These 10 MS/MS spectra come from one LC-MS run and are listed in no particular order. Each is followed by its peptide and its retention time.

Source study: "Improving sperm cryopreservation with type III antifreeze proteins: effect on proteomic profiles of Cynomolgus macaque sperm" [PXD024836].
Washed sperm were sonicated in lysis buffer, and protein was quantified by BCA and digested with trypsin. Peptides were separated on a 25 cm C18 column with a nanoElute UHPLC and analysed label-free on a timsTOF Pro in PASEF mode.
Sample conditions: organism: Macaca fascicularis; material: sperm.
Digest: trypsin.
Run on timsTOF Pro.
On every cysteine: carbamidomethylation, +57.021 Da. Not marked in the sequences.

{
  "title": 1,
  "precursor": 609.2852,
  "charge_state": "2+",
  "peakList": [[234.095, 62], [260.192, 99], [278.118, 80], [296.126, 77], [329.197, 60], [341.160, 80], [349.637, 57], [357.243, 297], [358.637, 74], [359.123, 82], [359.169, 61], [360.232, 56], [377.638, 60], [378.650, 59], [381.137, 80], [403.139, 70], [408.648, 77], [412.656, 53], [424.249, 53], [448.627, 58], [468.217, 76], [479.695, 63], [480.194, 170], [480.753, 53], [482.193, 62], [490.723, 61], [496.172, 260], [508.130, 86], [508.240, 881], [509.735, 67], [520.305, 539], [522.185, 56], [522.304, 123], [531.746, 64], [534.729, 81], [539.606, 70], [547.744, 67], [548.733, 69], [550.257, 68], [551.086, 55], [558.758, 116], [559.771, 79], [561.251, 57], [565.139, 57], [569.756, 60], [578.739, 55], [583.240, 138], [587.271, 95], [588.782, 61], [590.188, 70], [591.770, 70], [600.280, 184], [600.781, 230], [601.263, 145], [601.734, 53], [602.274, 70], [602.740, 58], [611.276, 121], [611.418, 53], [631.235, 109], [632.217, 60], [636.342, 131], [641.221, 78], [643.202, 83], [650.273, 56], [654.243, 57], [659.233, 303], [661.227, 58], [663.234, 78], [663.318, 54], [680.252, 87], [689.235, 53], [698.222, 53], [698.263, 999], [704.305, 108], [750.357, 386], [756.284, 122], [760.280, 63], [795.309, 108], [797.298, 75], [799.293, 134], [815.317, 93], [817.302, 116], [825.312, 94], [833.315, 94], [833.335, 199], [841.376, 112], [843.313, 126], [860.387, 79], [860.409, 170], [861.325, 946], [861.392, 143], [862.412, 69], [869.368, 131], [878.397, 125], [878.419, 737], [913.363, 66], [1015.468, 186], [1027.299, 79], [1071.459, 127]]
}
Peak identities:
m/z 260.192: y2
m/z 357.243: y3
m/z 520.305: y4
m/z 750.357: y6
m/z 878.419: y7
m/z 1015.468: y8
m/z 508.240: y8^2
m/z 558.758: y9^2
m/z 468.217: b4
m/z 583.240: b5
m/z 698.263: b6
m/z 349.637: b6^2
m/z 861.325: b7
m/z 479.695: b8^2
m/z 1071.459: b9
m/z 860.409: y7-18
m/z 861.392: y7-17
m/z 550.257: y9-17^2
m/z 680.252: b6-18
m/z 843.313: b7-18
m/z 833.335: a7
m/z 600.280: p-18^2
m/z 600.781: p-17^2
m/z 482.193: int(THQD)
m/z 496.172: int(HQDD)
Leading candidate: TTHQDDYPIK
Posterior probability: 0.99
Retention time: 6.0 min

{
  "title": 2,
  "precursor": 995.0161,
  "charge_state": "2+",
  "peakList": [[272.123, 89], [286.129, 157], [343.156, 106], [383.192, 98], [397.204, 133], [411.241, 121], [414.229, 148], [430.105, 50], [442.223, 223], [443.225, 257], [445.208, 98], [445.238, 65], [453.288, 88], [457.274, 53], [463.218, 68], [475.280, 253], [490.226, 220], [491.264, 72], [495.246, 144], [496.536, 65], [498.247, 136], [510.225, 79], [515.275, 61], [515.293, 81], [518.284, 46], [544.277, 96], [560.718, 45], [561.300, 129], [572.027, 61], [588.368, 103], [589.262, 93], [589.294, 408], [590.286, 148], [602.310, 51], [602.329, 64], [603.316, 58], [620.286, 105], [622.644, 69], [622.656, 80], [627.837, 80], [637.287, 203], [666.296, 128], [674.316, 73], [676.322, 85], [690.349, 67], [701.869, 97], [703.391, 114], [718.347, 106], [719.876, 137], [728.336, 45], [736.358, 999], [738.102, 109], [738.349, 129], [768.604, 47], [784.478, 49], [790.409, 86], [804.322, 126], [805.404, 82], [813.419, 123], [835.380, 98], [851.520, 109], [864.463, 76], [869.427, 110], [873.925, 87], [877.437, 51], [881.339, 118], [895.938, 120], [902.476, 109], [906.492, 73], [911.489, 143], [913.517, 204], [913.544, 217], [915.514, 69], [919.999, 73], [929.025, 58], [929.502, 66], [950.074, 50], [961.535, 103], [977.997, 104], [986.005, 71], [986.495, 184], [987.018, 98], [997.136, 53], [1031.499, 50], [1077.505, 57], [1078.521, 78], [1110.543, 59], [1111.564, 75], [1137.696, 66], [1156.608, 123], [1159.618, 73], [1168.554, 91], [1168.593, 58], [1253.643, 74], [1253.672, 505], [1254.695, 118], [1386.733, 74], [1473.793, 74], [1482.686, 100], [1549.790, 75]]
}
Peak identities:
m/z 475.280: y4
m/z 588.368: y5
m/z 703.391: y6
m/z 913.544: y8
m/z 1156.608: y10
m/z 1253.672: y11
m/z 895.938: y16^2
m/z 442.223: b5
m/z 589.294: b6
m/z 736.358: b7
m/z 457.274: y4-18
m/z 718.347: b7-18
m/z 414.229: a5
m/z 561.300: a6
m/z 986.005: p-18^2
m/z 986.495: p-17^2
m/z 272.123: int(VDG)
m/z 343.156: int(VDGA)
Leading candidate: VVDGAFFPNEPLDLLSQK
Posterior probability: 0.99
Retention time: 74.7 min

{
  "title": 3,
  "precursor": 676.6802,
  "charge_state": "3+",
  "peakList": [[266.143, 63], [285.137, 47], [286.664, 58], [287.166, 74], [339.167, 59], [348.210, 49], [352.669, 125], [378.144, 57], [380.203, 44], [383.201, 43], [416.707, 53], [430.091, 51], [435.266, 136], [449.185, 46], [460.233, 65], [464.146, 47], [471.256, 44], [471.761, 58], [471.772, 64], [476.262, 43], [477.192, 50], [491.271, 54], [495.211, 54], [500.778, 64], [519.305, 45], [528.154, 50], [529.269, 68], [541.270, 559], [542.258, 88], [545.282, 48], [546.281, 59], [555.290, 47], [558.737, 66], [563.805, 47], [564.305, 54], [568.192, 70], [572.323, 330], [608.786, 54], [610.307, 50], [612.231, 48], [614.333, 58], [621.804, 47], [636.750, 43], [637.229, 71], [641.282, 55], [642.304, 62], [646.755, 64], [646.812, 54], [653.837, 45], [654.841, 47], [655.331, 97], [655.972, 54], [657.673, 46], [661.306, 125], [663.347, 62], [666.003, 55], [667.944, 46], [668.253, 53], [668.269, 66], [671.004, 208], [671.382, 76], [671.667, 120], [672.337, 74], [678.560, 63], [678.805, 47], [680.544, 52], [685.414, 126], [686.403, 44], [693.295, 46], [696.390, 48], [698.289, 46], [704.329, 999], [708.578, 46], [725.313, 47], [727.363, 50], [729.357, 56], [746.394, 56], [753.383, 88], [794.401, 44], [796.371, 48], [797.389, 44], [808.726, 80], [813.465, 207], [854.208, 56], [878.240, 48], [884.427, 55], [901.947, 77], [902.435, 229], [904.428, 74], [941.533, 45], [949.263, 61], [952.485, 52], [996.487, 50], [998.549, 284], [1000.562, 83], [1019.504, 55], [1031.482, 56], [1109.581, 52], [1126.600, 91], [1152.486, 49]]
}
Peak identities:
m/z 435.266: y3
m/z 572.323: y4
m/z 286.664: y4^2
m/z 685.414: y5
m/z 813.465: y6
m/z 941.533: y7
m/z 998.549: y8
m/z 1126.600: y9
m/z 563.805: y9^2
m/z 614.333: y10^2
m/z 541.270: b5
m/z 704.329: b6
m/z 352.669: b6^2
m/z 902.435: b8
m/z 797.389: b14^2
m/z 491.271: y8-17^2
m/z 1109.581: y9-17
m/z 555.290: y9-17^2
m/z 653.837: y11-18^2
m/z 884.427: b8-18
m/z 671.004: p-17^3
m/z 477.192: int(PTDY)
m/z 564.305: y9^2 isotope
Leading candidate: ARPTDYPTQGQQLHFIR
Posterior probability: 0.99
Retention time: 23.7 min

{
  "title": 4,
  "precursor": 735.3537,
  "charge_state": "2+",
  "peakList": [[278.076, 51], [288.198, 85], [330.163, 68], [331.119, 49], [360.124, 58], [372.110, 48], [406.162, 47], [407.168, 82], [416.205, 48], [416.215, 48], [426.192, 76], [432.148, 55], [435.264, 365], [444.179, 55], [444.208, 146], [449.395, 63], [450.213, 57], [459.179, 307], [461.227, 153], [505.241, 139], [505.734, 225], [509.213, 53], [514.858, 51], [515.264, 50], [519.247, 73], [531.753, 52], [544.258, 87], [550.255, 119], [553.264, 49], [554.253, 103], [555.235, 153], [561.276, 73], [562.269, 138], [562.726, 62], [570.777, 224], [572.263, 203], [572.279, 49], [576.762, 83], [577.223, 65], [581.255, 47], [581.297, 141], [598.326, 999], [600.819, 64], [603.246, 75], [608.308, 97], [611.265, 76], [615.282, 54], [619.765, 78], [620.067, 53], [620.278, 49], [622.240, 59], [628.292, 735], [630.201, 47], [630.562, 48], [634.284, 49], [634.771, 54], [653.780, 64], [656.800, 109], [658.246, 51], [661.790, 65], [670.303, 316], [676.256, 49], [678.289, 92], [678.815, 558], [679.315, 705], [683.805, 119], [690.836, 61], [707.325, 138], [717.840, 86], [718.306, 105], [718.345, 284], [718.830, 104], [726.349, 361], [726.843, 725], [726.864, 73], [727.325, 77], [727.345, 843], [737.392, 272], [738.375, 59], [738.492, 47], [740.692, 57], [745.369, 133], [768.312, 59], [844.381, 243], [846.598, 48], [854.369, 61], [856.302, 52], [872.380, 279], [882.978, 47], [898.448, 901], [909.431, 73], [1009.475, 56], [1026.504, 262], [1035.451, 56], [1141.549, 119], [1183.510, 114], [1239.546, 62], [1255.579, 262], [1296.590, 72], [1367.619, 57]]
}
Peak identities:
m/z 288.198: y2
m/z 435.264: y3
m/z 598.326: y4
m/z 898.448: y6
m/z 1026.504: y7
m/z 570.777: y8^2
m/z 1255.579: y9
m/z 628.292: y9^2
m/z 678.815: y10^2
m/z 330.163: b3
m/z 444.208: b4
m/z 572.263: b5
m/z 872.380: b7
m/z 1035.451: b8
m/z 581.297: y4-17
m/z 1009.475: y7-17
m/z 505.241: y7-17^2
m/z 562.269: y8-17^2
m/z 670.303: y10-17^2
m/z 426.192: b4-18
m/z 554.253: b5-18
m/z 555.235: b5-17
m/z 718.306: b6-17
m/z 854.369: b7-18
m/z 509.213: b8-18^2
m/z 726.349: p-18^2
m/z 726.843: p-17^2
m/z 331.119: int(TDN)
m/z 459.179: int(TDNQ)
m/z 561.276: int(HYFL)
m/z 679.315: y10^2 isotope
m/z 727.345: p-17^2 isotope
Leading candidate: LTDNQYHYFLR
Posterior probability: 0.99
Retention time: 27.2 min

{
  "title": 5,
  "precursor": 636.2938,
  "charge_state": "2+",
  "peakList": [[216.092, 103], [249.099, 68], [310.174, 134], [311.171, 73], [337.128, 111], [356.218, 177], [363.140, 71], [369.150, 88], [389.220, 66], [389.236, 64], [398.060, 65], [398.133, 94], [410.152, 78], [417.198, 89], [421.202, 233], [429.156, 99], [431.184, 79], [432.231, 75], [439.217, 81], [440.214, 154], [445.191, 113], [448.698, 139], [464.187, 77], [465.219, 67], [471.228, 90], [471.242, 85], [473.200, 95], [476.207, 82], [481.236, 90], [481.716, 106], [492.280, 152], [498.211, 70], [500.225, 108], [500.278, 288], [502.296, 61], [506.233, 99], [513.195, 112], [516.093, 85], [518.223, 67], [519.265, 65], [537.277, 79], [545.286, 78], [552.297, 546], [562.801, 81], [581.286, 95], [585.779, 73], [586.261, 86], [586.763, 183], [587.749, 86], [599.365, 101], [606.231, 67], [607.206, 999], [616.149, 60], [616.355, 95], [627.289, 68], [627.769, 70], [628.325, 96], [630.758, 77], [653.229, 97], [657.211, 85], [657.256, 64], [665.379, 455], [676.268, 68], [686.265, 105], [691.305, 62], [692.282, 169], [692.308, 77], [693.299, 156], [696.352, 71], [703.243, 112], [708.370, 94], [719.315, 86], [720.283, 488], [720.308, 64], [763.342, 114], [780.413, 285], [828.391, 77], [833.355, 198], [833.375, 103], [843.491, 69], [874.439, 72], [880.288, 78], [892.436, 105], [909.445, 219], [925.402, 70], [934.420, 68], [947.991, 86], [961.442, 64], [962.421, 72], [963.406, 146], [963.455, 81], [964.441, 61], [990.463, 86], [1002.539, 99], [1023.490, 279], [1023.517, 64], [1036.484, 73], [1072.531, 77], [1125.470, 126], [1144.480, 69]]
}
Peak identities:
m/z 310.174: y2
m/z 439.217: y3
m/z 552.297: y4
m/z 665.379: y5
m/z 780.413: y6
m/z 909.445: y7
m/z 1023.490: y8
m/z 249.099: b2
m/z 363.140: b3
m/z 607.206: b5
m/z 720.283: b6
m/z 833.375: b7
m/z 417.198: b7^2
m/z 962.421: b8
m/z 481.716: b8^2
m/z 1125.470: b9
m/z 421.202: y3-18
m/z 892.436: y7-17
m/z 473.200: b8-17^2
m/z 934.420: a8
m/z 627.289: p-18^2
m/z 356.218: int(ILE)
m/z 471.242: int(EDIL)
Leading candidate: (pyro)-QHNEDILEYK
Posterior probability: 0.99
Retention time: 12.9 min

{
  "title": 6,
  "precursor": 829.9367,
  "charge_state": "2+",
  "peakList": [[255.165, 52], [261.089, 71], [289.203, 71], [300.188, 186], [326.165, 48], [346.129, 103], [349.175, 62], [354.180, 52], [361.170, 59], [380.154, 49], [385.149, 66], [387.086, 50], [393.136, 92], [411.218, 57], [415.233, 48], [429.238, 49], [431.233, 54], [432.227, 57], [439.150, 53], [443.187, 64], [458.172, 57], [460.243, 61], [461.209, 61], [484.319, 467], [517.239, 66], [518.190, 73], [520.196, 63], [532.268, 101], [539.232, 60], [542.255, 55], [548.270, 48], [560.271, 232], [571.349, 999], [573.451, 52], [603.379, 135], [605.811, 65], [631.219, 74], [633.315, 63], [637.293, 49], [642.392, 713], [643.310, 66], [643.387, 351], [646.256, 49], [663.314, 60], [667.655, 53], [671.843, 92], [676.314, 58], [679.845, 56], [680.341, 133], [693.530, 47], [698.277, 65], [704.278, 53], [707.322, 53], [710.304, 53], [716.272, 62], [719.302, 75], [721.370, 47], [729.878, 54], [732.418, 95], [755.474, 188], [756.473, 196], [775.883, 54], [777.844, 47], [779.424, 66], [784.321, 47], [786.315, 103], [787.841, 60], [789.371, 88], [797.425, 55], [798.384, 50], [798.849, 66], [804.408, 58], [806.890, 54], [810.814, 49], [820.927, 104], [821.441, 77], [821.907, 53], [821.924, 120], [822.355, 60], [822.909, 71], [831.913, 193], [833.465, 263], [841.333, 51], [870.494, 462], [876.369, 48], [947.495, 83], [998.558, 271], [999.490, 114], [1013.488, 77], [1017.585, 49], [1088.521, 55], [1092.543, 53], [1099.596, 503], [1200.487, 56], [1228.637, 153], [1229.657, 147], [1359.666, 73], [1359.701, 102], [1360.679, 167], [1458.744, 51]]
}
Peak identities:
m/z 484.319: y4
m/z 571.349: y5
m/z 642.392: y6
m/z 755.474: y7
m/z 870.494: y8
m/z 998.558: y9
m/z 1099.596: y10
m/z 1228.637: y11
m/z 1359.701: y12
m/z 680.341: y12^2
m/z 1458.744: y13
m/z 729.878: y13^2
m/z 300.188: b3
m/z 431.233: b4
m/z 560.271: b5
m/z 789.371: b7
m/z 1088.521: b10
m/z 605.811: y11-18^2
m/z 671.843: y12-17^2
m/z 721.370: y13-17^2
m/z 542.255: b5-18
m/z 643.310: b6-18
m/z 999.490: b9-18
m/z 820.927: p-18^2
m/z 261.089: int(ME)
Leading candidate: SLVMETQDLASPVLR
Posterior probability: 0.99
Retention time: 53.0 min

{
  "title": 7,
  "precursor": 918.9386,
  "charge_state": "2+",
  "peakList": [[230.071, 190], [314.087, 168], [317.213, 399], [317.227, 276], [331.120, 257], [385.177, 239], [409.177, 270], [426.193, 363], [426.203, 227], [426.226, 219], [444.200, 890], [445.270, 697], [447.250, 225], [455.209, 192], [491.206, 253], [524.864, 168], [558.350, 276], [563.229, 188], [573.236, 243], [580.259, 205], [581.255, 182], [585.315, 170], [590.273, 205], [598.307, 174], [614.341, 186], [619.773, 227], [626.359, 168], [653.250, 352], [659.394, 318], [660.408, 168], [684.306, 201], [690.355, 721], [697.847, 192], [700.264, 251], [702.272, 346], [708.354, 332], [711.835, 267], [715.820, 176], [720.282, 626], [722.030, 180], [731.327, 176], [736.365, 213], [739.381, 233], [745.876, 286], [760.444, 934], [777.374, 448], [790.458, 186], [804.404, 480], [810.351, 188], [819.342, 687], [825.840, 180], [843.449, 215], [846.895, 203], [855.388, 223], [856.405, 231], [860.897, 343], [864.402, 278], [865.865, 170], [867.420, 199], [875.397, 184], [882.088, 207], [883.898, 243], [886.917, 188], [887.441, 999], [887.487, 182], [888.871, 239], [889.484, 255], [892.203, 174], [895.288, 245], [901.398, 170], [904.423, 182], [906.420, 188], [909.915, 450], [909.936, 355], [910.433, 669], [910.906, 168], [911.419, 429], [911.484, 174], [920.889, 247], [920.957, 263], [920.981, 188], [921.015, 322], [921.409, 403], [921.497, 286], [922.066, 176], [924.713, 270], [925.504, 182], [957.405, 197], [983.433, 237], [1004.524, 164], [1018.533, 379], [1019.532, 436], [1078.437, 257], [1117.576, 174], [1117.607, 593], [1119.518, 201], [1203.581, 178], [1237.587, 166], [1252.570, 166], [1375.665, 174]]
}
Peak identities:
m/z 317.213: y3
m/z 445.270: y4
m/z 558.350: y5
m/z 659.394: y6
m/z 760.444: y7
m/z 889.484: y8
m/z 1018.533: y9
m/z 1117.607: y10
m/z 804.404: y14^2
m/z 230.071: b2
m/z 331.120: b3
m/z 444.200: b4
m/z 573.236: b5
m/z 720.282: b6
m/z 819.342: b7
m/z 1375.665: y12-18
m/z 314.087: b3-17
m/z 426.193: b4-18
m/z 702.272: b6-18
m/z 909.936: p-18^2
m/z 910.433: p-17^2
m/z 491.206: int(TLEM(ox))
m/z 1019.532: y9 isotope
Leading candidate: NDTLEM(ox)VEETTLQGLK
Posterior probability: 0.99
Retention time: 58.6 min

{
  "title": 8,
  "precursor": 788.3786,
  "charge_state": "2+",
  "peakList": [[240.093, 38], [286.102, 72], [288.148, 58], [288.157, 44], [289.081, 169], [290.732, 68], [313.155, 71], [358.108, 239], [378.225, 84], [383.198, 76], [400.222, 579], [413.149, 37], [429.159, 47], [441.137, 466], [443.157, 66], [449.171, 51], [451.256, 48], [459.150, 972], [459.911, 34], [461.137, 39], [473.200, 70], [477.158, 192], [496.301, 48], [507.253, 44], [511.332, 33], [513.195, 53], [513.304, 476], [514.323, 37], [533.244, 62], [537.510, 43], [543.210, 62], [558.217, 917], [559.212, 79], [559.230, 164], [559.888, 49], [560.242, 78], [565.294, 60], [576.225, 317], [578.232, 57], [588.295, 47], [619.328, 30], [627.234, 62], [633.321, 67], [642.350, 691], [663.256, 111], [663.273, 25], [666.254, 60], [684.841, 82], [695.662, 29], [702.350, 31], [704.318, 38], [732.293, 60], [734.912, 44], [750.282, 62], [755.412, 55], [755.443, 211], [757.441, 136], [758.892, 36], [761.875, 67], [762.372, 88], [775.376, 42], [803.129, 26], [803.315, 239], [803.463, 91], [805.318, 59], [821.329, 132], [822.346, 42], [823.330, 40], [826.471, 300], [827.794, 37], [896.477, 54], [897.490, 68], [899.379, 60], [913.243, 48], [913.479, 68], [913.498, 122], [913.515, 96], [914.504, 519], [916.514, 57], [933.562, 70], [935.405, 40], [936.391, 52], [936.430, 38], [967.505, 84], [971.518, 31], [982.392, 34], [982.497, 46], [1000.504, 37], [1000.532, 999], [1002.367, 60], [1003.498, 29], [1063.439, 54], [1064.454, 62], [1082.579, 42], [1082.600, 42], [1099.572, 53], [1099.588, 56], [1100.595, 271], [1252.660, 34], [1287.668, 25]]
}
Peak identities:
m/z 400.222: y3
m/z 513.304: y4
m/z 642.350: y5
m/z 755.443: y6
m/z 826.471: y7
m/z 913.515: y8
m/z 1000.532: y9
m/z 1099.588: y10
m/z 1287.668: y12
m/z 289.081: b2
m/z 477.158: b4
m/z 576.225: b5
m/z 663.273: b6
m/z 750.282: b7
m/z 821.329: b8
m/z 1063.439: b10
m/z 383.198: y3-17
m/z 896.477: y8-17
m/z 1082.579: y10-17
m/z 358.108: b3-18
m/z 459.150: b4-18
m/z 558.217: b5-18
m/z 732.293: b7-18
m/z 803.315: b8-18
Leading candidate: (ac)-MDSTVSSALELPQR
Posterior probability: 0.99
Retention time: 59.1 min

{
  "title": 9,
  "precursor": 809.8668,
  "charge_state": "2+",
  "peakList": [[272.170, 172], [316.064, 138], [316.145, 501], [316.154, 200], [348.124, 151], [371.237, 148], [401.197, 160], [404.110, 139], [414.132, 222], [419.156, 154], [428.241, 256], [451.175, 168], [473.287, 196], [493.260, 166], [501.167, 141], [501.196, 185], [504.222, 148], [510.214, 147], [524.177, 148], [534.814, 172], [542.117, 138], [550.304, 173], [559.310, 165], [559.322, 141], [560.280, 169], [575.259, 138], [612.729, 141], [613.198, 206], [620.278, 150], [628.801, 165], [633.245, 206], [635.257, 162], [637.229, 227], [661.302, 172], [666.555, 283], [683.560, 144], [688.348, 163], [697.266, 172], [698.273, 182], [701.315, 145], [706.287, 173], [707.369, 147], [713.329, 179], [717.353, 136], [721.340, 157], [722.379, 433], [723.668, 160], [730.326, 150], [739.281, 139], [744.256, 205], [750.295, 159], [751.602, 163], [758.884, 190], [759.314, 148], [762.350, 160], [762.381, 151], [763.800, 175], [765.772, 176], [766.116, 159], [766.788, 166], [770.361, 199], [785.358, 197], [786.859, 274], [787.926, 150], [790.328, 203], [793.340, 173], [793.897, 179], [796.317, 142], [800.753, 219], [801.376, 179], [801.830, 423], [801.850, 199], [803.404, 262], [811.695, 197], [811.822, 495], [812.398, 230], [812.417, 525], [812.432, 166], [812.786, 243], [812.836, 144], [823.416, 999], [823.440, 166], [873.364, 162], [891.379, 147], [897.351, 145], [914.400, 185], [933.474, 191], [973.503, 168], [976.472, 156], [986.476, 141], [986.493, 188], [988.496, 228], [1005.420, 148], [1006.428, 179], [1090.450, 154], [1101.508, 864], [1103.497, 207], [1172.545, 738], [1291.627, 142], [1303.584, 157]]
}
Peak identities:
m/z 272.170: y2
m/z 371.237: y3
m/z 559.322: y5
m/z 722.379: y6
m/z 823.440: y7
m/z 986.493: y8
m/z 1101.508: y9
m/z 1172.545: y10
m/z 1303.584: y11
m/z 316.154: b3
m/z 633.245: b6
m/z 796.317: b7
m/z 897.351: b8
m/z 701.315: y12-17^2
m/z 801.376: p-17^2
Leading candidate: VTDMADYTYSTVPR
Posterior probability: 0.99
Retention time: 32.4 min

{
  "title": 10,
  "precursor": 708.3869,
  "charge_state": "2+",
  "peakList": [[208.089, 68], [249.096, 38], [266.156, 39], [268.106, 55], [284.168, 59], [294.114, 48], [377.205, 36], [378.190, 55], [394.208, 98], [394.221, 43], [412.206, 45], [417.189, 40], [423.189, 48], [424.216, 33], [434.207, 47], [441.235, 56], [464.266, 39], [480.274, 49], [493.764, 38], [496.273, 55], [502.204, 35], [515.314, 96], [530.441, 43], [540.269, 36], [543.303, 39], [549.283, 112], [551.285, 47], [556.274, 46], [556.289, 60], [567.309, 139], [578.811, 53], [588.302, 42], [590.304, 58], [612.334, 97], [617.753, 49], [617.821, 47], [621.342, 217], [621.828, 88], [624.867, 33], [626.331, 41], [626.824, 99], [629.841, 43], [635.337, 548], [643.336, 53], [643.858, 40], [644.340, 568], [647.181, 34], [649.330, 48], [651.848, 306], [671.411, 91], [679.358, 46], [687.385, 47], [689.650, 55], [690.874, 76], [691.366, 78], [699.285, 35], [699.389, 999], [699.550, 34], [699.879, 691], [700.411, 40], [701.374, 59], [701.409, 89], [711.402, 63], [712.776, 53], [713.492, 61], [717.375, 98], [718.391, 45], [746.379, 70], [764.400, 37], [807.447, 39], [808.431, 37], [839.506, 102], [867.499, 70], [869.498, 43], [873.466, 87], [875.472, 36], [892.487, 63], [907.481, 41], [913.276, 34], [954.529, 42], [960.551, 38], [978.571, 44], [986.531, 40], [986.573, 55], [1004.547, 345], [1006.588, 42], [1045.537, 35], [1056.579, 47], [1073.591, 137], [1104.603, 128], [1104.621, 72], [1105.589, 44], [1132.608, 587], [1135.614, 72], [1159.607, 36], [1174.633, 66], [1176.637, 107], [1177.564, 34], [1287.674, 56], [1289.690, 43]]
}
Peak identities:
m/z 284.168: y2
m/z 549.283: y4
m/z 717.375: y6
m/z 873.466: y7
m/z 986.573: y8
m/z 1073.591: y9
m/z 1174.633: y10
m/z 651.848: y11^2
m/z 543.303: b5
m/z 867.499: b8
m/z 1004.547: b9
m/z 1132.608: b10
m/z 635.337: b11^2
m/z 266.156: y2-18
m/z 1056.579: y9-17
m/z 578.811: y10-18^2
m/z 643.336: y11-17^2
m/z 986.531: b9-18
m/z 626.331: b11-18^2
m/z 626.824: b11-17^2
m/z 515.314: a5
m/z 839.506: a8
m/z 1104.621: a10
m/z 699.389: p-18^2
m/z 699.879: p-17^2
m/z 434.207: int(PAHQ)
Leading candidate: LQTSLRPAHQHK
Posterior probability: 0.99
Retention time: 3.5 min